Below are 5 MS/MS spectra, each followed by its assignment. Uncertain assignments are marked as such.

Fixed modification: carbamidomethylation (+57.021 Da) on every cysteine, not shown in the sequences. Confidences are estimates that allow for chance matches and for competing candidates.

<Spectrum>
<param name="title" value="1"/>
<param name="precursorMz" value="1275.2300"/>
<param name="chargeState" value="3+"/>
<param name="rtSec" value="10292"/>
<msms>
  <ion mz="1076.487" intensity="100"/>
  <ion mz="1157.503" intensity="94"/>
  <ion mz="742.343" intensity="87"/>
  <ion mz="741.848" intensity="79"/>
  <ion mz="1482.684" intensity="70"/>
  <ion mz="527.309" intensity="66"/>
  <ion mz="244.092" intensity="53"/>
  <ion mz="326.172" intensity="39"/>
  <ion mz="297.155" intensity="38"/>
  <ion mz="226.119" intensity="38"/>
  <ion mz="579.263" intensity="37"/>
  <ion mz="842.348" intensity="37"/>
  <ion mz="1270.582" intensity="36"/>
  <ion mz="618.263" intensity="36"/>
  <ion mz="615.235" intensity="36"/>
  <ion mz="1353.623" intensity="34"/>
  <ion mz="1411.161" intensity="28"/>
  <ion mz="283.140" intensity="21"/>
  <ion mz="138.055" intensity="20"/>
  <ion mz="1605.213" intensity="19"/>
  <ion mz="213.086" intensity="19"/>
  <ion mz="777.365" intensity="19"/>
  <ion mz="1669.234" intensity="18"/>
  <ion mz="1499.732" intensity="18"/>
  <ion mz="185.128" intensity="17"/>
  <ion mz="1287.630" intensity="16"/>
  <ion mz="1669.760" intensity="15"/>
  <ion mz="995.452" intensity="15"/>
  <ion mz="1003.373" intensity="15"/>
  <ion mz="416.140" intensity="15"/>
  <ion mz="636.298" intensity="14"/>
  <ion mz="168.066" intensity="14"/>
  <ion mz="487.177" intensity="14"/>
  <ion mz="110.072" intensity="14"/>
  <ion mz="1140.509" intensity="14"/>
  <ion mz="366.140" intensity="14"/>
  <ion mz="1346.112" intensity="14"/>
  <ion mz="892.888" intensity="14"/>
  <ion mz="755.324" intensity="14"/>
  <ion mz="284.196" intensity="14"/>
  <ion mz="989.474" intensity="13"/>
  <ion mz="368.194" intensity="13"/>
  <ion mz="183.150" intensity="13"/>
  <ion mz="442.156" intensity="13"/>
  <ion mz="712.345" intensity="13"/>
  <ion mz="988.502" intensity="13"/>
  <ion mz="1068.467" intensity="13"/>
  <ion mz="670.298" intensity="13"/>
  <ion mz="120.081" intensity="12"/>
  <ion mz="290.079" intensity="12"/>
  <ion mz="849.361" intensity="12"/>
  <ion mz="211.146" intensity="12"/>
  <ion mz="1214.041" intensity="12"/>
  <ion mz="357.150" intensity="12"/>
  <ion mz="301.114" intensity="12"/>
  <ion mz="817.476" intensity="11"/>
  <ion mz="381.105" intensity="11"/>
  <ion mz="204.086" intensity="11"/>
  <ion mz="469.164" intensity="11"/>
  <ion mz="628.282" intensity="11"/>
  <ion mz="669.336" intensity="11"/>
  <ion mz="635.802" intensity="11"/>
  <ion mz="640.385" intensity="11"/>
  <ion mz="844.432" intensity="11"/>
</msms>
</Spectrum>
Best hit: GDQDAGACEVN[Deamidated]PLACLPQAAACAPDLPAFSHGGFSHN 70%; else GDQDAGACEVNPLACLPQAAACAPDLPAFSHGGFSHN picked at isotope +1 20%
Protein's organism: Homo sapiens
Assignments (top candidate):
mz,ion
110.07,immonium H
120.08,immonium F
183.15,int PL-28
185.13,int LA
211.15,int PL
213.09,int N[Deamidated]P
226.12,int PQ
244.09,int DQ
290.08,int CE
297.16,int PQA
301.11,b3
326.17,int N[Deamidated]PL
357.15,y3
368.19,int PQAA
416.14,b4
469.16,b5-18
487.18,b5
579.26,y11(2+)
615.24,b7
618.26,y6
635.80,y12(2+)
636.30,y12(2+) iso1
741.85,y14(2+)
742.34,y14(2+) iso1
755.32,y7
777.37,y15(2+)
842.35,y8
892.89,y17(2+)
1003.37,b10
1076.49,y21(2+)
1157.50,y11
1270.58,y12
1353.62,y26(2+)
1411.16,y27(2+)
1482.68,y14
1605.21,y30(2+)
1669.23,y32(2+)

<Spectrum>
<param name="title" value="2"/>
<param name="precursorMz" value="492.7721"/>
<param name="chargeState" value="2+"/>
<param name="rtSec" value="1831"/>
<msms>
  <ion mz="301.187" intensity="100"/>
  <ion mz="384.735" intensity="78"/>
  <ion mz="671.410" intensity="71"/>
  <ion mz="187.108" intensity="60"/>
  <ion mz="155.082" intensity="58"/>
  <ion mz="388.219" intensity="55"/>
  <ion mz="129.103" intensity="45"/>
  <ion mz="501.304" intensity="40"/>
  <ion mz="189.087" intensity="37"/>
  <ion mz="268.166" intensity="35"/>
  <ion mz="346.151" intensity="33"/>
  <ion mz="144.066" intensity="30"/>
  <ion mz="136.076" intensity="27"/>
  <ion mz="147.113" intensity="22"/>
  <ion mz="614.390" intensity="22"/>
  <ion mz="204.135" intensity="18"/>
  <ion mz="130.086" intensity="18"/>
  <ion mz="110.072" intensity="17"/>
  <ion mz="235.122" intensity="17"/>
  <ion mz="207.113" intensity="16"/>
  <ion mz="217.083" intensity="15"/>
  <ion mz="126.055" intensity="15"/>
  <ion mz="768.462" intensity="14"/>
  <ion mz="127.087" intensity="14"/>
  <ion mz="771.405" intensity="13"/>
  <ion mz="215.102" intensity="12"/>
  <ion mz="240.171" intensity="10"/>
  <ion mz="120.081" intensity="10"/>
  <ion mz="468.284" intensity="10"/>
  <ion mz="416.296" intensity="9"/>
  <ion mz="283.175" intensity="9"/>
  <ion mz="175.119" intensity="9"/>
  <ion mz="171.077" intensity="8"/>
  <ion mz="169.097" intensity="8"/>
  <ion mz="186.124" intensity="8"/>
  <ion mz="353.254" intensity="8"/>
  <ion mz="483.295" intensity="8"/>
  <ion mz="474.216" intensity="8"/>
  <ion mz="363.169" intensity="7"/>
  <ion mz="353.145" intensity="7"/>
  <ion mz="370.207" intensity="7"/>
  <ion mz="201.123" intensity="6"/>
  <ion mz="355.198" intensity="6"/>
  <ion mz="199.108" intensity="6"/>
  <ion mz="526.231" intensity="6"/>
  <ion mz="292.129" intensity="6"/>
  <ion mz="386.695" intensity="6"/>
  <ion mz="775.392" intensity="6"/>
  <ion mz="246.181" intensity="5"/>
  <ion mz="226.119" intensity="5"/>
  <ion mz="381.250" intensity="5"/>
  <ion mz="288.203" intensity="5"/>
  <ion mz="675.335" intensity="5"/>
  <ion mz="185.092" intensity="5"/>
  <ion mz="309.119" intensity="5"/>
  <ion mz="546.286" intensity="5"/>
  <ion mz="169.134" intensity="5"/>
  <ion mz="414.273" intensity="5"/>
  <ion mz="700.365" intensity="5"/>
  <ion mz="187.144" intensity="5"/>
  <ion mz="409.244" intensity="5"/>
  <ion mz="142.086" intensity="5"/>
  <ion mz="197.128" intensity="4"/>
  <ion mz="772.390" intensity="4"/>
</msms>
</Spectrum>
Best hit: DTPGIISPGK 99%
Precursor error: +0.9 ppm
Bonds covered: 8 of 9
Protein's organism: Homo sapiens
Assignments:
mz,ion
127.09,int PG-28
129.10,y1-18
130.09,y1-17
147.11,y1
155.08,int PG
185.09,int SP
186.12,y2-18
187.11,y2-17
189.09,a2
199.11,int TP
201.12,int IS
204.14,y2
217.08,b2
268.17,int PGI
283.18,y3-18
301.19,y3
353.15,b4-18
355.20,int ISPG
370.21,y4-18
381.25,int PGII
384.74,y8(2+)
388.22,y4
468.28,int PGIIS
483.30,y5-18
501.30,y5
614.39,y6
671.41,y7
768.46,y8

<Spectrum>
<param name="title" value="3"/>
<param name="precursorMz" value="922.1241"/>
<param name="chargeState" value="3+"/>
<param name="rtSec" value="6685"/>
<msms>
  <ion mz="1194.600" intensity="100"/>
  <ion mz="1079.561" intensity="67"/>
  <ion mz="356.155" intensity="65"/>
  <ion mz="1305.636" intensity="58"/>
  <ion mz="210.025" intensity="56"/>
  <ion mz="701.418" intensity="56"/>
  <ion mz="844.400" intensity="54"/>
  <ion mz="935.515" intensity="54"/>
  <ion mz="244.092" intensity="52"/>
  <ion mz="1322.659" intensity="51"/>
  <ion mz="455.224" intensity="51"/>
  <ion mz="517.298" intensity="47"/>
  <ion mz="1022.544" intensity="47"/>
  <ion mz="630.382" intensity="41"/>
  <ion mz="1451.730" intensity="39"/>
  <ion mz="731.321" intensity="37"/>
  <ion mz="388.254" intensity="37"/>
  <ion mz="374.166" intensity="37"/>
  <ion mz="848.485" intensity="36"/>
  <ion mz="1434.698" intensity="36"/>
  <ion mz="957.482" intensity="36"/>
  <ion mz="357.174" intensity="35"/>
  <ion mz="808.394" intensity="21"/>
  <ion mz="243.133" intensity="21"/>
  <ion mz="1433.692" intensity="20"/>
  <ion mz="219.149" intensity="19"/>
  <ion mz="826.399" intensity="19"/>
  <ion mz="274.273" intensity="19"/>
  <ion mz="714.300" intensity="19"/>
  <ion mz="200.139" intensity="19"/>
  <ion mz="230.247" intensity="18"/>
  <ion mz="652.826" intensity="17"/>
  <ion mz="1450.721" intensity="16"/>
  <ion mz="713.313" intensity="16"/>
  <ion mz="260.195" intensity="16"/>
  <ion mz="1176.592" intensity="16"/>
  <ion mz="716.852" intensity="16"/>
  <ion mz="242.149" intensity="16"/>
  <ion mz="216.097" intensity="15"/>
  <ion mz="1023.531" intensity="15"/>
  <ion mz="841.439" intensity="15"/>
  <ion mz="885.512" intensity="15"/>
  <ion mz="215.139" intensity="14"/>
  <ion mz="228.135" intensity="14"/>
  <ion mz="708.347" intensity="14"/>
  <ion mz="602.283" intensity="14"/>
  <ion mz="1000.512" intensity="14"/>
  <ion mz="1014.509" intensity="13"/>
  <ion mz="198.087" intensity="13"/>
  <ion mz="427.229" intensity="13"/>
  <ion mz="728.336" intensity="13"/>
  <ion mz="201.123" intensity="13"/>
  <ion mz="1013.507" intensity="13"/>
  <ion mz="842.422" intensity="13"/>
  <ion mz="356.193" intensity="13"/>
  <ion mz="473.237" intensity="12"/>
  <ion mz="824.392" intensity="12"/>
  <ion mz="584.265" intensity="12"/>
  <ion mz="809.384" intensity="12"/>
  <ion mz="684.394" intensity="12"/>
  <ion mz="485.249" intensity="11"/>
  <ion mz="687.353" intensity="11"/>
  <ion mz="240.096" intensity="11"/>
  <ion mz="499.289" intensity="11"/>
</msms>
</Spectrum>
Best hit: SANTVEEIIENLQQDGSSFALEQLK picked at isotope +1 75%; else SANTVEEIIEN[Deamidated]LQQDGSSFALEQLK 15%
Protein's organism: Homo sapiens
Assignments (top candidate):
mz,ion
198.09,int NT-18
200.14,int NL-28
201.12,int TV
215.14,int EI-28
216.10,int NT
228.14,int NL
242.15,int LQ
243.13,int EI
244.09,int EN
260.20,y2
356.16,b4-18
356.19,int NLQ
357.17,int IEN
374.17,b4
388.25,y3
455.22,b5-18
473.24,b5
499.29,y4-18
517.30,y4
584.27,b6-18
602.28,b6
630.38,y5
652.83,y12-18(2+)
684.39,y6-17
701.42,y6
713.31,b7-18
714.30,b7-17
716.85,y13-18(2+)
731.32,b7
826.40,b8-18
844.40,b8
848.49,y7
935.52,y8
957.48,b9
1022.54,y9
1079.56,y10
1176.59,y11-18
1194.60,y11
1305.64,y12-17
1322.66,y12
1433.69,y13-17
1434.70,y13-17 iso1
1450.72,y13
1451.73,y13 iso1

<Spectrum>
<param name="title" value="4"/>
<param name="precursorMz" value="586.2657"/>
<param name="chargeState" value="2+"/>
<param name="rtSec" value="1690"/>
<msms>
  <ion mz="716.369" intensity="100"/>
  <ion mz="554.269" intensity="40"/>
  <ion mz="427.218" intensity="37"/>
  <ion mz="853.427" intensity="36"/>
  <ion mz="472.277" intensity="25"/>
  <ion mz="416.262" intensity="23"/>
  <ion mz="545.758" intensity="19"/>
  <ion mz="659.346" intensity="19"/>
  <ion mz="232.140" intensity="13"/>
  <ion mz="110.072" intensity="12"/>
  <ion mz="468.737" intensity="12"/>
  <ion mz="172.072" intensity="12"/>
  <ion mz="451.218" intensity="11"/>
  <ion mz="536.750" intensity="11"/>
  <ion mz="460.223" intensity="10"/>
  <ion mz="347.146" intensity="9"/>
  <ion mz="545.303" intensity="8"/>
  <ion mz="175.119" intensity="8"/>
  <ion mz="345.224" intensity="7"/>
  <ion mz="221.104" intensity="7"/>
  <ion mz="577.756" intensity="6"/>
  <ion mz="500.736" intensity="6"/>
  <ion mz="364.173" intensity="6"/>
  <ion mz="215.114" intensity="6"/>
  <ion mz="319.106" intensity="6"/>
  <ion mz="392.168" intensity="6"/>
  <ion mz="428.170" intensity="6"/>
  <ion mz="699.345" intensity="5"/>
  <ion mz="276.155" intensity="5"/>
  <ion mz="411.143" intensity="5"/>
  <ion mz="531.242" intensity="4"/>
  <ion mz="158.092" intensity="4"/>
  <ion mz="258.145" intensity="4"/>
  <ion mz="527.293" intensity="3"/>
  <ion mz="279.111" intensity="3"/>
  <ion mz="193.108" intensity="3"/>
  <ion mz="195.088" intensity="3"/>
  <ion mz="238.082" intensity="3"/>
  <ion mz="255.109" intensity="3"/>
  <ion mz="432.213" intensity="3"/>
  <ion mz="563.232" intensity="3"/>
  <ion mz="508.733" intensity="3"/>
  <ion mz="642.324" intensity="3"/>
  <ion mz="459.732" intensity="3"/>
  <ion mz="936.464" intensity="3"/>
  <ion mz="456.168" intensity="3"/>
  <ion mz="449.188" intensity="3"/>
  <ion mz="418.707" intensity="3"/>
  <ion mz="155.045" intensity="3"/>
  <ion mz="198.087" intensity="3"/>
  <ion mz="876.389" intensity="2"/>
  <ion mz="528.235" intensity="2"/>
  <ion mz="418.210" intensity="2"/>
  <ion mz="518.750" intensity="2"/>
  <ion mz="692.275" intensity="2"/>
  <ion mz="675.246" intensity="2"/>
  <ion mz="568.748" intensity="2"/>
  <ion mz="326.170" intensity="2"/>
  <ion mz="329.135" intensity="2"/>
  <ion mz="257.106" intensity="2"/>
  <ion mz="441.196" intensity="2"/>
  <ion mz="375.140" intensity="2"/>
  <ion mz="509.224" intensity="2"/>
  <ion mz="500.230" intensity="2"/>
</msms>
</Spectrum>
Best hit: GNM[Oxidation]HGNEALGR 99%
Precursor error: -2.7 ppm
Bonds covered: 9 of 10
Protein's organism: Homo sapiens
Assignments:
mz,ion
110.07,immonium H
155.05,b2-17
158.09,y1-17
172.07,b2
175.12,y1
195.09,int HG
215.11,y2-17
232.14,y2
255.11,b3-64
319.11,b3
345.22,y3
392.17,b4-64
416.26,y4
418.21,y8-18(2+)
418.71,y8-17(2+)
427.22,y8(2+)
428.17,a4
449.19,b5-64
456.17,b4
468.74,y9-64(2+)
500.74,y9(2+)
527.29,y5-18
545.30,y5
554.27,prec-64(2+)
563.23,b6-64
577.76,prec-17(2+)
642.32,y6-17
659.35,y6
692.28,b7-64
699.35,y7-17
716.37,y7
853.43,y8
936.46,y9-64

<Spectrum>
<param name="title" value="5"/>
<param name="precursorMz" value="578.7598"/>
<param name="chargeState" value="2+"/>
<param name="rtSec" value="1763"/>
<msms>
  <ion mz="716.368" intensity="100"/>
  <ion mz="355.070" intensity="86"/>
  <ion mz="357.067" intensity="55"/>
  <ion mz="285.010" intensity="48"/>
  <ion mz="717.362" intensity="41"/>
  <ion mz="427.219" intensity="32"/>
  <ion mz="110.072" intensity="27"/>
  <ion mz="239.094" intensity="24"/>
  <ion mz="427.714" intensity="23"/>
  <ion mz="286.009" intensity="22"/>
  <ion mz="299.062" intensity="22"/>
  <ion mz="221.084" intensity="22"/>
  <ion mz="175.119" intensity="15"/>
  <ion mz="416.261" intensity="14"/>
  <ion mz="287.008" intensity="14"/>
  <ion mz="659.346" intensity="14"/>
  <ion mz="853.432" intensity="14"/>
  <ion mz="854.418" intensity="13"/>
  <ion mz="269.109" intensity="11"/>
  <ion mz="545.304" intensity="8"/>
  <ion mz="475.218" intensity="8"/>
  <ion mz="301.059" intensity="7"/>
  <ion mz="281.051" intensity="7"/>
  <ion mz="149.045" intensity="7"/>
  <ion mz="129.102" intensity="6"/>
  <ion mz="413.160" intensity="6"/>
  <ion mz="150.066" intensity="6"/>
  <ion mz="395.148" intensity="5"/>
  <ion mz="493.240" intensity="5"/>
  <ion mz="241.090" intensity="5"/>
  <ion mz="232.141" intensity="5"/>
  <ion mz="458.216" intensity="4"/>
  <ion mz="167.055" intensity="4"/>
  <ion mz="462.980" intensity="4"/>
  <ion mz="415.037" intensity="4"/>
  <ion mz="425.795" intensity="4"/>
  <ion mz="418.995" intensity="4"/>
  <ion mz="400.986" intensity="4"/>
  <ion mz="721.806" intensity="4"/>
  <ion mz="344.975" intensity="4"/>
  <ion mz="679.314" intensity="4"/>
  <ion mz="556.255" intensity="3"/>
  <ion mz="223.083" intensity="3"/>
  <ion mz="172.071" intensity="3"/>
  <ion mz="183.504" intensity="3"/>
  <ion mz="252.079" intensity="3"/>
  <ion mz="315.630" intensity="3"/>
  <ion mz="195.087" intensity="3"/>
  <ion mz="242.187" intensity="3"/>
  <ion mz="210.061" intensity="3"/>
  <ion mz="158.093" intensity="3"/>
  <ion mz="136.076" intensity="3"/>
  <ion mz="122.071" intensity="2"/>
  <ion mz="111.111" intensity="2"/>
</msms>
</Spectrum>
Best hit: GN[Deamidated]MHGNEALGR 98%
Precursor error: -3.5 ppm
Bonds covered: 7 of 10
Protein's organism: Homo sapiens
Assignments:
mz,ion
110.07,immonium H
158.09,y1-17
175.12,y1
232.14,y2
416.26,y4
427.22,y8(2+)
545.30,y5
659.35,y6
716.37,y7
853.43,y8

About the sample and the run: Organism of origin: Homo sapiens. For these spectra the fragmentation method was HCD.